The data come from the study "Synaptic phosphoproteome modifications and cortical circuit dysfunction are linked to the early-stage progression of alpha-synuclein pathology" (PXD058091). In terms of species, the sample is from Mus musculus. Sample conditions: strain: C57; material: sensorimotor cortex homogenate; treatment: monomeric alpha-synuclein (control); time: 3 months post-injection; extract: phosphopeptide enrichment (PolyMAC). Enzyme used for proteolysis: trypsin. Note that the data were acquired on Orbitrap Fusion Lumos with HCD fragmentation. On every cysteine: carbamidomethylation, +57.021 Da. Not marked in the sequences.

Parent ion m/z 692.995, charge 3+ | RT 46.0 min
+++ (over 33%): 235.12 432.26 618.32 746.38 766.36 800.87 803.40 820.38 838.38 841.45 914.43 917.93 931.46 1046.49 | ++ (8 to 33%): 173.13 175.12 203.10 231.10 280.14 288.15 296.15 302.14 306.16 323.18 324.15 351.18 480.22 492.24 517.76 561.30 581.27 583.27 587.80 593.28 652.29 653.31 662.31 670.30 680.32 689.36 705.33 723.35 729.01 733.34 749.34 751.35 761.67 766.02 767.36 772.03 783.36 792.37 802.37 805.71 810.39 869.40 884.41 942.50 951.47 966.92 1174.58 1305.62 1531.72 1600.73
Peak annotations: {"y9": 803.40, "y11": 1046.49, "y10": 931.46, "internal HP": 235.12, "y15 2+": 766.36, "y6": 618.32, "y4": 432.26, "y16-H2O 2+": 800.87, "y8": 746.38, "y10-NH3": 914.43, "y13 2+": 653.31, "y7": 689.36, "y16-H2O": 1600.73, "y12 2+": 587.80, "b3": 306.16, "y12": 1174.58, "y15": 1531.72, "y13": 1305.62, "y1": 175.12, "y5": 561.30, "b3-H2O": 288.15}
Putative peptide: AHPH(ox)SPEMKDQGGAGEGLSR (likely); AH(ox)PHSPEMKDQGGAGEGLSR (long shot)
From protein: Microtubule-associated protein 2 (Map2, P20357); Residues: 24-43; Organism: Mus musculus